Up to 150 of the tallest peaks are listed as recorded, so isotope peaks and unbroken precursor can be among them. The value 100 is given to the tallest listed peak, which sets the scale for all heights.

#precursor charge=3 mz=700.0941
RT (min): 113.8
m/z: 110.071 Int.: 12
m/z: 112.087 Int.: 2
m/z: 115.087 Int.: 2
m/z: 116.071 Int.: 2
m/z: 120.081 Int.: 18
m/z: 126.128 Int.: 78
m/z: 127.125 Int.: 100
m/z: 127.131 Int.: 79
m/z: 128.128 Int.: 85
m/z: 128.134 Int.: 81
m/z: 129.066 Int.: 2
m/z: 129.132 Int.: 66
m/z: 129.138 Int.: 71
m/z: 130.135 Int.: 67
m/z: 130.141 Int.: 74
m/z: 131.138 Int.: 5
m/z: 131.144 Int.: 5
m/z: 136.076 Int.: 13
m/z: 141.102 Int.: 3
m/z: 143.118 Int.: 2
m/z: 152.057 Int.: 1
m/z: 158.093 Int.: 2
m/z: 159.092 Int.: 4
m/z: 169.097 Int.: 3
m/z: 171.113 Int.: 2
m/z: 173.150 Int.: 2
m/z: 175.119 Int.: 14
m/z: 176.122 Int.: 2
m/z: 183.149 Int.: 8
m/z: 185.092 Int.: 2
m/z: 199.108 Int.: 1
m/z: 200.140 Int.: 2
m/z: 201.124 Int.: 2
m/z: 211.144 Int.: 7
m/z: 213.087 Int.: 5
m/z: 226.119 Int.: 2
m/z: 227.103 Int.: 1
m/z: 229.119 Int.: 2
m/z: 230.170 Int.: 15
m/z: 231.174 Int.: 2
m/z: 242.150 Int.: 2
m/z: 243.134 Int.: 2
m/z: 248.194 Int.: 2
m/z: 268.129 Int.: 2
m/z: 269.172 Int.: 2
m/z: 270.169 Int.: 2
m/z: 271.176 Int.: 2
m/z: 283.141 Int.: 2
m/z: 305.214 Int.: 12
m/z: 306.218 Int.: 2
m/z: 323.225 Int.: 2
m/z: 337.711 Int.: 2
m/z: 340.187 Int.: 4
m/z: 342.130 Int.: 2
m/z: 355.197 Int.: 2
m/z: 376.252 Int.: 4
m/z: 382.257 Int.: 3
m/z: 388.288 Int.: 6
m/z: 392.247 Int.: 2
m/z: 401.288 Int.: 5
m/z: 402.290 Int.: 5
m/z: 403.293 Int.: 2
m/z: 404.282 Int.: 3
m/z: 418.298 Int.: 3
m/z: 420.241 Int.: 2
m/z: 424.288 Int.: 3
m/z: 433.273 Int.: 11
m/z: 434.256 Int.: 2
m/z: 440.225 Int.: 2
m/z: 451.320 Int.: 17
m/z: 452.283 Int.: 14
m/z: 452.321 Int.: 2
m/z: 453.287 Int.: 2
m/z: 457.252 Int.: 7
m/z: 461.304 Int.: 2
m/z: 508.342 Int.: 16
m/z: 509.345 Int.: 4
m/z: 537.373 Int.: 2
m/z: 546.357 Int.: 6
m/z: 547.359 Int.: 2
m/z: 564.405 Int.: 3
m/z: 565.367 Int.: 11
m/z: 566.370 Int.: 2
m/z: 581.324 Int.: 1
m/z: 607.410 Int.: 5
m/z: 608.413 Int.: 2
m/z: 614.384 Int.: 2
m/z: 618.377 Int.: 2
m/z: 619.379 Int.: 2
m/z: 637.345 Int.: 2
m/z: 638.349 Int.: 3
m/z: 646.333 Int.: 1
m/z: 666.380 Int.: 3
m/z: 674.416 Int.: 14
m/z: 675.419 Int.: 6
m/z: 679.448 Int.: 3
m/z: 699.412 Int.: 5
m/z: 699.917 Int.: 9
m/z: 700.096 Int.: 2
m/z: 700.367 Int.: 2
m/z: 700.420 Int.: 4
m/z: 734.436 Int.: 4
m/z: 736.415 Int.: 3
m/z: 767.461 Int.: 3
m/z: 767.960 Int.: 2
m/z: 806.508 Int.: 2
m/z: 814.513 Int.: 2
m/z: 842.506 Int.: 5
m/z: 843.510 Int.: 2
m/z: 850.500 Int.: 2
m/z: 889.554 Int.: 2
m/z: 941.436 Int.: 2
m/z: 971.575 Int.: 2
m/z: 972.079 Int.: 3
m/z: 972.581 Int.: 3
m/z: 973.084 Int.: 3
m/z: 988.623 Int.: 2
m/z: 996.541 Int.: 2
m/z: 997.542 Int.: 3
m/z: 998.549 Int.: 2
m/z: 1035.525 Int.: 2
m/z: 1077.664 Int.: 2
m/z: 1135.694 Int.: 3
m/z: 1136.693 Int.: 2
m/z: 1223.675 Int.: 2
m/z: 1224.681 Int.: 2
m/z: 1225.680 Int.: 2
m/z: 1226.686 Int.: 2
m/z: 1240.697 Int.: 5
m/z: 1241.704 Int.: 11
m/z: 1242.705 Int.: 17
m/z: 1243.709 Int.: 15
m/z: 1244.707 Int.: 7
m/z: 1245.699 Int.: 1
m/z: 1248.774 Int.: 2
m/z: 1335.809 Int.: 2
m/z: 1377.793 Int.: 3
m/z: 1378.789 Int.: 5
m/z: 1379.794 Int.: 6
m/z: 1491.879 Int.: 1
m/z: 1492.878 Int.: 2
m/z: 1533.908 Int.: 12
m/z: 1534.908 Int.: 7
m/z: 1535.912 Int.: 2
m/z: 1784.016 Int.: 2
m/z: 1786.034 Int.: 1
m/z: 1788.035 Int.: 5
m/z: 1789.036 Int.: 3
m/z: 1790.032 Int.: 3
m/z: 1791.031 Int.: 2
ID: [TMTpro]-FIPTSIFVK[TMTpro]PQGR
ID confidence: 0.99
Precursor error: +0.4 ppm
Share of listed intensity explained: 67%
Protein match: Trafficking protein particle complex subunit 11 (TRAPPC11, Q7Z392)
Position in protein: 1111-1123
Measured neutral mass: 2097.260 Da
Annotation: 175.119 y1; 457.252 y4; 889.554 y5; 988.623 y6; 1135.694 y7; 1248.774 y8; 1335.809 y9; 1533.908 y11; 767.461 y11^2+; 452.283 b1; 565.367 b2; 850.500 b5; 158.093 y1-NH3; 440.225 y4-NH3; 424.288 a1; 537.373 a2; 700.096 parent^3+; 283.141 int PQG; 679.448 int FVK[TMTpro]; 112.087 R-NH3 immonium; 120.081 F immonium; 305.214 whole tag; 126.128 reporter ion; 127.125 reporter ion; 127.131 reporter ion; 128.128 reporter ion; 128.134 reporter ion; 129.132 reporter ion; 129.138 reporter ion; 130.135 reporter ion; 130.141 reporter ion; 131.138 reporter ion; 131.144 reporter ion; 176.122 y1 13C; 306.218 whole tag 13C; 453.287 b1 13C; 566.370 b2 13C; 767.960 y11^2+ 13C; 1136.693 y7 13C; 1534.908 y11 13C; 1535.912 y11 13C2
Probable co-eluting peptide: [TMTpro]-QLQPAPLEPLGSPDAGLGAAVGK[TMTpro] (4+, m/z 699.41): 451.320 y1; 508.342 y2; 546.357 b2; 607.410 y3; 674.416 b3; 806.508 y6; 842.506 b5

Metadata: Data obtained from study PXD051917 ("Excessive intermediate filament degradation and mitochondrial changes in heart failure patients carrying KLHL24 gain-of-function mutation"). Origin (species): Homo sapiens. Enzymatic digestion was performed using trypsin. Acquisition details: instrument Orbitrap Exploris 480, fragmentation HCD.